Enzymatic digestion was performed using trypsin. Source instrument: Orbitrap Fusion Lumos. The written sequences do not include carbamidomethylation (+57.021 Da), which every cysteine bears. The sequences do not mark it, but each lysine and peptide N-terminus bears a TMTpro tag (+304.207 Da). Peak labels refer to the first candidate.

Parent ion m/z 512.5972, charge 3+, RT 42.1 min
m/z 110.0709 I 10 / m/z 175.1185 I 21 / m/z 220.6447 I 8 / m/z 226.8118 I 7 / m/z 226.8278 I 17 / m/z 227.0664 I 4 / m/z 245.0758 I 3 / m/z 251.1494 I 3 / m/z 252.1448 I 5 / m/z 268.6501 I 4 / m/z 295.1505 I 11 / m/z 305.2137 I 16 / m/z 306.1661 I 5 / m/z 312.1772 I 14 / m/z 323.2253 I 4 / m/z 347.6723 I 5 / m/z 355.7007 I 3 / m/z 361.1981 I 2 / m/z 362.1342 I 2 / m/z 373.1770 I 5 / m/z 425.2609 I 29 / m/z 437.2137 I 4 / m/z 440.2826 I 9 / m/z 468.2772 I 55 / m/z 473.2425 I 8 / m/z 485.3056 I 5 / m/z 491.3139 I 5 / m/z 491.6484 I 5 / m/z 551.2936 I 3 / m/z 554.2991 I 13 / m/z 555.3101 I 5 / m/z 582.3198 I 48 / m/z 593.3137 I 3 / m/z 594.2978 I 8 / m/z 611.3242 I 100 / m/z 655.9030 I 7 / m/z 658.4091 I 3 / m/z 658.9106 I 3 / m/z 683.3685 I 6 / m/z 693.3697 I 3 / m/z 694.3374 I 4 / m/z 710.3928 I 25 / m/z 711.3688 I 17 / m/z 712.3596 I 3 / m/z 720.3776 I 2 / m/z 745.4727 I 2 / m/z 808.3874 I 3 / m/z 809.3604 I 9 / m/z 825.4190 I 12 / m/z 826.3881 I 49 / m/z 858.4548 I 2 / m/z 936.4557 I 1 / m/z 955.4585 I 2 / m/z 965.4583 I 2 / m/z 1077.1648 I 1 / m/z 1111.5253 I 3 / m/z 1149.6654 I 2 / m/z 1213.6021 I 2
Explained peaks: 110.0709 = immonium H, 175.1185 = y1, 227.0664 = internal ED-H2O, 245.0758 = internal ED, 251.1494 = internal LH, 268.6501 = y4-H2O 2+, 295.1505 = y2-NH3, 305.2137 = cleaved tag, 306.1661 = y5 2+, 312.1772 = y2, 355.7007 = y6 2+, 425.2609 = y3, 437.2137 = internal GELH, 440.2826 = a1, 468.2772 = b1, 554.2991 = y4, 582.3198 = b2, 593.3137 = y5-H2O, 594.2978 = y5-NH3, 611.3242 = y5, 683.3685 = a3, 693.3697 = y6-NH3, 694.3374 = b3-NH3, 710.3928 = y6, 711.3688 = b3, 809.3604 = b4-NH3, 825.4190 = y7, 826.3881 = b4, 936.4557 = y8-H2O, 965.4583 = b6-NH3, 1111.5253 = b7
Peptide: YNEDVGELHR (confidence 99%)
Modifications: only the fixed ones
Molecular formula: C60[13C]7H103N17[15N]2O22
Calculated mass: 1534.7701 Da
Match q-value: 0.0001
Precursor neutral mass: 1534.770 Da